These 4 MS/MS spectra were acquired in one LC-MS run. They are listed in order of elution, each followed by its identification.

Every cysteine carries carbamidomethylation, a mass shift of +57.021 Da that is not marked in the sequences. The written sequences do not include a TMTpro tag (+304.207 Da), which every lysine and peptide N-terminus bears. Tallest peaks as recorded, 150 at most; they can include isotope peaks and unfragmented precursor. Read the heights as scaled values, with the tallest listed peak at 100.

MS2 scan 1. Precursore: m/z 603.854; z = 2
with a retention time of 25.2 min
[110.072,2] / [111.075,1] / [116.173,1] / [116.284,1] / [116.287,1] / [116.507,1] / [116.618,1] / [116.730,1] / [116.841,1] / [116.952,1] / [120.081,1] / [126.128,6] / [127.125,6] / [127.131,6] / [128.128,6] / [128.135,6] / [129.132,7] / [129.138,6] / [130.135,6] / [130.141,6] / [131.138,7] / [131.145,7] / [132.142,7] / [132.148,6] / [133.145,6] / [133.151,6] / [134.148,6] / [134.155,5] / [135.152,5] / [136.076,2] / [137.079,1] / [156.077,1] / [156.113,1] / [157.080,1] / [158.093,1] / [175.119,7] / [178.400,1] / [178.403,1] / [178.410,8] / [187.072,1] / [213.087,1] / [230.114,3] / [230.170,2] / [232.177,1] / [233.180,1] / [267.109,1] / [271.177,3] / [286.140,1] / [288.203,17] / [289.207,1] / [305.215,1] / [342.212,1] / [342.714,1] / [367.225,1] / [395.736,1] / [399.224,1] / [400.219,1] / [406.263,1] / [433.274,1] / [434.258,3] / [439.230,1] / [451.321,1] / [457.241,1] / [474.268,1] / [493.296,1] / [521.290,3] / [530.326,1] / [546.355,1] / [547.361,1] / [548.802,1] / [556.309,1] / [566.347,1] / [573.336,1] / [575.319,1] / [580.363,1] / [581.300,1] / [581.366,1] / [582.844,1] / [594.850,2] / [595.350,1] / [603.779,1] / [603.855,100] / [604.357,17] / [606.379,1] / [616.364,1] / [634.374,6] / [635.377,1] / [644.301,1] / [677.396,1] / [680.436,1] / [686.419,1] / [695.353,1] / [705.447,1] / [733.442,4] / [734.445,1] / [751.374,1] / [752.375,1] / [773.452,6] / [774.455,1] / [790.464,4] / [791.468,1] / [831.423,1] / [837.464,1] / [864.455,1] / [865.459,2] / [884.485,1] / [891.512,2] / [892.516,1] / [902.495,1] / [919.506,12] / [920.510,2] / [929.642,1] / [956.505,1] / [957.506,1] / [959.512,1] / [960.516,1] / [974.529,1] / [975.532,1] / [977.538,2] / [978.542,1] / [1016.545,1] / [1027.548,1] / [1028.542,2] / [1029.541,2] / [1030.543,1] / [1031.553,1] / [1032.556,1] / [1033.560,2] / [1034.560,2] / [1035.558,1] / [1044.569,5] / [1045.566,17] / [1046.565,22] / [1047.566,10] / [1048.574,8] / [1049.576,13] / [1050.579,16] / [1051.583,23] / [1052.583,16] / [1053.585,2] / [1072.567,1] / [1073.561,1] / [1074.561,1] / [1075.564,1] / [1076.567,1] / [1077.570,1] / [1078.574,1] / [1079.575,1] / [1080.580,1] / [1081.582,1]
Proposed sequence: ESIVGEIR, near certain
Mods: only the fixed ones
Matched intensity: 61%
Organism: Homo sapiens
Neutral mass: 1205.693 Da
Ion assignments: 126.128: reporter | 127.125: reporter | 127.131: reporter | 128.128: reporter | 128.135: reporter | 129.132: reporter | 129.138: reporter | 130.135: reporter | 130.141: reporter | 131.138: reporter | 131.145: reporter | 132.142: reporter | 132.148: reporter | 133.145: reporter | 133.151: reporter | 134.148: reporter | 134.155: reporter | 135.152: reporter | 158.093: y1-NH3 | 175.119: y1 | 271.177: y2-NH3 | 286.140: internal VGE | 288.203: y2 | 289.207: y2 isotope | 305.215: tag ion | 399.224: internal IVGE | 400.219: y3-NH3 | 406.263: a1 | 434.258: b1 | 457.241: y4-NH3 | 474.268: y4 | 493.296: a2 | 521.290: b2 | 556.309: y5-NH3 | 573.336: y5 | 594.850: prec-H2O++ | 595.350: prec-H2O++ isotope | 603.855: prec++ | 604.357: prec++ isotope | 606.379: a3 | 616.364: b3-H2O | 634.374: b3 | 635.377: b3 isotope | 686.419: y6 | 705.447: a4 | 733.442: b4 | 734.445: b4 isotope | 773.452: y7 | 774.455: y7 isotope | 790.464: b5 | 791.468: b5 isotope | 891.512: a6 | 892.516: a6 isotope | 919.506: b6 | 920.510: b6 isotope

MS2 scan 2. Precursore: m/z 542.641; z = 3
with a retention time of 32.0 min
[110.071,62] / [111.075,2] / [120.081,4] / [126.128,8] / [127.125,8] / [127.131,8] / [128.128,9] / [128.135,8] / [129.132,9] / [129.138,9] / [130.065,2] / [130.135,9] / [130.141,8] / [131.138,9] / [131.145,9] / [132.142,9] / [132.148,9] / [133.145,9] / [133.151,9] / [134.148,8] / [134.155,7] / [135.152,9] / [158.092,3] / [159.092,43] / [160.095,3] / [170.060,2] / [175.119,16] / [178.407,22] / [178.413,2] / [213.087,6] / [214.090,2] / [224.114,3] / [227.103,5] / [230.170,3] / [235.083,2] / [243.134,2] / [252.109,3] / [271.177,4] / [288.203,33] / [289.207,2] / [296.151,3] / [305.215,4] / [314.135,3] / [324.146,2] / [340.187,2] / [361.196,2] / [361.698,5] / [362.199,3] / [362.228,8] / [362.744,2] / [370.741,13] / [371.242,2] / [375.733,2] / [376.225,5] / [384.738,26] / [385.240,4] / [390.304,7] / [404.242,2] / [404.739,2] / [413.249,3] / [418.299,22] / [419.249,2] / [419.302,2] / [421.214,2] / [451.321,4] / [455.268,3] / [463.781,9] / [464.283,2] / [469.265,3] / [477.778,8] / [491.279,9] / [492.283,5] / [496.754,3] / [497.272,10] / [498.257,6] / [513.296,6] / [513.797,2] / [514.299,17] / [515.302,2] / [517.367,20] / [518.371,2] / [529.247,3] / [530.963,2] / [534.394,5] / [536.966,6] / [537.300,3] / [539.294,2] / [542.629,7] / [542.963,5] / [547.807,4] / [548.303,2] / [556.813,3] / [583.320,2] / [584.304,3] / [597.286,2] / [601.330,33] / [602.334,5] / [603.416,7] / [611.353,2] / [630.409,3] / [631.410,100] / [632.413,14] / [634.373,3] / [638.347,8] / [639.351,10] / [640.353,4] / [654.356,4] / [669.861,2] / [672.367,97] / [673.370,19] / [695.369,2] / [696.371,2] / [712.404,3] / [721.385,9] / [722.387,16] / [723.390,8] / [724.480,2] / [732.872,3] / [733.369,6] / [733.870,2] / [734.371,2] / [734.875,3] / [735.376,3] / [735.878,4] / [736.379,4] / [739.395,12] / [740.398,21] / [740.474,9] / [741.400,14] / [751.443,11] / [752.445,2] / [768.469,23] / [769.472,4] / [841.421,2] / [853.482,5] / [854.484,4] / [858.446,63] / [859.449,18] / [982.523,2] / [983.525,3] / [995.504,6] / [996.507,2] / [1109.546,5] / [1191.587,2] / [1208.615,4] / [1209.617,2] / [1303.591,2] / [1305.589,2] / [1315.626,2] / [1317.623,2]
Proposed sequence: IVNHWASPELR, near certain
Mods: only the fixed ones
Matched intensity: 75%
Organism: Homo sapiens
Neutral mass: 1624.901 Da
Ion assignments: 110.071: H immonium | 111.075: H immonium isotope | 126.128: reporter | 127.125: reporter | 127.131: reporter | 128.128: reporter | 128.135: reporter | 129.132: reporter | 129.138: reporter | 130.135: reporter | 130.141: reporter | 131.138: reporter | 131.145: reporter | 132.142: reporter | 132.148: reporter | 133.145: reporter | 133.151: reporter | 134.148: reporter | 134.155: reporter | 135.152: reporter | 158.092: y1-NH3 | 159.092: W immonium | 160.095: W immonium isotope | 175.119: y1 | 224.114: internal NH-CO | 227.103: internal PE | 243.134: internal EL | 252.109: internal NH | 271.177: y2-NH3 | 288.203: y2 | 289.207: y2 isotope | 296.151: internal HW-CO | 305.215: tag ion | 314.135: internal SPE | 324.146: internal HW | 340.187: internal PEL | 375.733: b4-H2O++ | 376.225: b4-NH3++ | 384.738: b4++ | 385.240: b4++ isotope | 390.304: a1 | 418.299: b1 | 419.302: b1 isotope | 421.214: y7-NH3++ | 469.265: b5-NH3++ | 477.778: b5++ | 497.272: y4-NH3 | 498.257: y8++ | 513.296: b6++ | 513.797: b6++ isotope | 514.299: y4 | 515.302: y4 isotope | 517.367: b2 | 518.371: b2 isotope | 536.966: prec-NH3+++ | 537.300: prec-NH3+++ isotope | 547.807: b7-H2O++ | 556.813: b7++ | 583.320: y5-H2O | 584.304: y5-NH3 | 601.330: y5 | 602.334: y5 isotope | 603.416: a3 | 631.410: b3 | 632.413: b3 isotope | 654.356: y6-H2O | 669.861: b9++ | 672.367: y6 | 673.370: y6 isotope | 740.474: a4 | 751.443: b4-NH3 | 752.445: b4-NH3 isotope | 768.469: b4 | 769.472: b4 isotope | 841.421: y7-NH3 | 858.446: y7 | 859.449: y7 isotope | 995.504: y8 | 996.507: y8 isotope | 1109.546: y9 | 1191.587: y10-NH3 | 1208.615: y10 | 1209.617: y10 isotope

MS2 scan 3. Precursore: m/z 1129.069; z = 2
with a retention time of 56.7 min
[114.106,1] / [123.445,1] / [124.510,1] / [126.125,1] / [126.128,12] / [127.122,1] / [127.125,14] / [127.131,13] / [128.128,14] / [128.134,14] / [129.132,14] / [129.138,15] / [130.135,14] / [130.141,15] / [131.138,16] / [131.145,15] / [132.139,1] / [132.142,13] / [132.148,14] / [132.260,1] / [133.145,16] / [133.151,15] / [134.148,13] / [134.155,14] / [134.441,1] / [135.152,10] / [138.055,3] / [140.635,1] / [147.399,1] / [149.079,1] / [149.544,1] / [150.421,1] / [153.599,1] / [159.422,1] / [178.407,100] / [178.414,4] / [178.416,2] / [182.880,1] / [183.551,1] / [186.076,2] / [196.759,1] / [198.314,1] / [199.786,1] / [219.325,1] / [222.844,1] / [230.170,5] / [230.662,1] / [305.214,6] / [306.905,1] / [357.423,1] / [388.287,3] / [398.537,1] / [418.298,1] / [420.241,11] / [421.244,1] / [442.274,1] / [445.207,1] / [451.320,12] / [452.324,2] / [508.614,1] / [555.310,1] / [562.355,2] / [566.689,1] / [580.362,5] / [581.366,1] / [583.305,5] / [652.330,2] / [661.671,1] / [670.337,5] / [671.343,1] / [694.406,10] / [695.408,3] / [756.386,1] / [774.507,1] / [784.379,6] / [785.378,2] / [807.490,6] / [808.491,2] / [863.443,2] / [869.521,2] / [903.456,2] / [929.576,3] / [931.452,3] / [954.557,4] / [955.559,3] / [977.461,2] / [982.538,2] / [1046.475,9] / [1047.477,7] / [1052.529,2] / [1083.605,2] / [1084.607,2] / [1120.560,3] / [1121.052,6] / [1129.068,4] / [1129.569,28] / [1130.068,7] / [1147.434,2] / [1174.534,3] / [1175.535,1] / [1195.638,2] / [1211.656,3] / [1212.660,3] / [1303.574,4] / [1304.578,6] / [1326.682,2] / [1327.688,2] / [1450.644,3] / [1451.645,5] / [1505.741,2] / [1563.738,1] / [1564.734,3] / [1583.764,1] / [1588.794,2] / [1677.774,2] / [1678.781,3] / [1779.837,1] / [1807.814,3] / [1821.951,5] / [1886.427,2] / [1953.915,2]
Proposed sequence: DYSNFDQEFLNEK, near certain
Mods: only the fixed ones
Matched intensity: 66%
Organism: Homo sapiens
Neutral mass: 2256.123 Da
Ion assignments: 126.125: reporter | 126.128: reporter | 127.122: reporter | 127.125: reporter | 127.131: reporter | 128.128: reporter | 128.134: reporter | 129.132: reporter | 129.138: reporter | 130.135: reporter | 130.141: reporter | 131.138: reporter | 131.145: reporter | 132.139: reporter | 132.142: reporter | 132.148: reporter | 133.145: reporter | 133.151: reporter | 134.148: reporter | 134.155: reporter | 135.152: reporter | 305.214: tag ion | 420.241: b1 | 421.244: b1 isotope | 451.320: y1 | 452.324: y1 isotope | 555.310: a2 | 562.355: y2-H2O | 580.362: y2 | 581.366: y2 isotope | 583.305: b2 | 652.330: b3-H2O | 670.337: b3 | 671.343: b3 isotope | 694.406: y3 | 695.408: y3 isotope | 756.386: a4 | 784.379: b4 | 785.378: b4 isotope | 807.490: y4 | 808.491: y4 isotope | 903.456: a5 | 931.452: b5 | 954.557: y5 | 955.559: y5 isotope | 1046.475: b6 | 1047.477: b6 isotope | 1083.605: y6 | 1084.607: y6 isotope | 1120.560: prec-NH3++ | 1121.052: prec-NH3++ isotope | 1129.068: prec++ | 1174.534: b7 | 1175.535: b7 isotope | 1211.656: y7 | 1212.660: y7 isotope | 1303.574: b8 | 1304.578: b8 isotope | 1326.682: y8 | 1327.688: y8 isotope | 1450.644: b9 | 1451.645: b9 isotope | 1563.738: b10 | 1677.774: b11 | 1678.781: b11 isotope

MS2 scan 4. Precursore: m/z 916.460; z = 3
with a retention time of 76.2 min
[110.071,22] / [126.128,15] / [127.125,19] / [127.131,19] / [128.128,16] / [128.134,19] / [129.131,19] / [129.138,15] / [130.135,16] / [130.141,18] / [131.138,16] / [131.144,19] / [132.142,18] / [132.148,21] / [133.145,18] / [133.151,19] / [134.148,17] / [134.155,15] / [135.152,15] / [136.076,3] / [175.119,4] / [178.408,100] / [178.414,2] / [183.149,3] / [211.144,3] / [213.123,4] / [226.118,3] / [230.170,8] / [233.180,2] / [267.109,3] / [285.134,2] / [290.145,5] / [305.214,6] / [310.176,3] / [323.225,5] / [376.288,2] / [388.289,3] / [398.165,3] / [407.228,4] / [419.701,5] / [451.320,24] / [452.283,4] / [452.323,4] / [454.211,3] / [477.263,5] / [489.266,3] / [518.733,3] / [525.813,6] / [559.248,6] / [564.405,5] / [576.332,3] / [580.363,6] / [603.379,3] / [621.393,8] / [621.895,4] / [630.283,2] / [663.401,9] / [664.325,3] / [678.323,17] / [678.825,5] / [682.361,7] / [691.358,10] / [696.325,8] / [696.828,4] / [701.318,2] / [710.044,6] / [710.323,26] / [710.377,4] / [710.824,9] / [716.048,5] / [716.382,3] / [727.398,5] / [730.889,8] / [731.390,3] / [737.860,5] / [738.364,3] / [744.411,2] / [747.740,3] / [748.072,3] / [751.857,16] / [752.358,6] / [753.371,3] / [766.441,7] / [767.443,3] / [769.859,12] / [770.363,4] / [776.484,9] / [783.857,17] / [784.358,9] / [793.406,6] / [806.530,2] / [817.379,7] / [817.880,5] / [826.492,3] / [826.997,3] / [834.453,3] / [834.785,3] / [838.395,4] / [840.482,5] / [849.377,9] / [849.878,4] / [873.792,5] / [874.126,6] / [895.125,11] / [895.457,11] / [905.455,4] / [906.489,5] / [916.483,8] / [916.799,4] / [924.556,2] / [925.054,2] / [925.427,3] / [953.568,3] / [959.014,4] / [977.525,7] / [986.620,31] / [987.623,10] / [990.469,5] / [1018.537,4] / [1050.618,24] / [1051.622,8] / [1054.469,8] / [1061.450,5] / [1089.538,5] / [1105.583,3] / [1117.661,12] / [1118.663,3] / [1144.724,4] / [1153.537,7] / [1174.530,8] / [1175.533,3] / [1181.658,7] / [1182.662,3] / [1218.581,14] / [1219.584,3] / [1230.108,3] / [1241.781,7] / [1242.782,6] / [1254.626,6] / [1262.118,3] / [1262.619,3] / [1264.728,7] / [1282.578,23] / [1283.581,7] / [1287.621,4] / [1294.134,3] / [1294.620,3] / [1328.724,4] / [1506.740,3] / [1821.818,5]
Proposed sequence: GDVDM[Oxidation]SEVEHFMPILM[Oxidation]EK, near certain
Mods: oxidation on M5 and oxidation on M16
Matched intensity: 59%
Organism: Homo sapiens
Neutral mass: 2746.358 Da
Ion assignments: 110.071: H immonium | 126.128: reporter | 127.125: reporter | 127.131: reporter | 128.128: reporter | 128.134: reporter | 129.131: reporter | 129.138: reporter | 130.135: reporter | 130.141: reporter | 131.138: reporter | 131.144: reporter | 132.142: reporter | 132.148: reporter | 133.145: reporter | 133.151: reporter | 134.148: reporter | 134.155: reporter | 135.152: reporter | 305.214: tag ion | 451.320: y1 | 452.323: y1 isotope | 477.263: b2 | 525.813: y6++ | 576.332: b3 | 580.363: y2 | 663.401: y3-CH4SO | 691.358: b4 | 701.318: b10-H2O++ | 710.323: b10++ | 710.824: b10++ isotope | 727.398: y3 | 776.484: y4-CH4SO | 783.857: b11++ | 784.358: b11++ isotope | 838.395: b5 | 840.482: y4 | 849.377: b12++ | 849.878: b12++ isotope | 895.125: prec-CH4SO+++ | 895.457: prec-CH4SO+++ isotope | 925.427: b6 | 953.568: y5 | 986.620: y6-CH4SO | 987.623: y6-CH4SO isotope | 990.469: b7-CH4SO | 1050.618: y6 | 1051.622: y6 isotope | 1054.469: b7 | 1089.538: b8-CH4SO | 1117.661: y7-CH4SO | 1118.663: y7-CH4SO isotope | 1153.537: b8 | 1181.658: y7 | 1182.662: y7 isotope | 1218.581: b9-CH4SO | 1219.584: b9-CH4SO isotope | 1264.728: y8-CH4SO | 1282.578: b9 | 1283.581: b9 isotope | 1328.724: y8

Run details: The material is from Homo sapiens. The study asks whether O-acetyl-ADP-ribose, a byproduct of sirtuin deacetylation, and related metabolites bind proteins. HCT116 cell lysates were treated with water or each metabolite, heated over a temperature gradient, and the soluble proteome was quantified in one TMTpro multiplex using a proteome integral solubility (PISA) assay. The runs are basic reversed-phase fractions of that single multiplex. For digestion, trypsin was used. Instrument used: Orbitrap Fusion Lumos. Fragmentation used: HCD.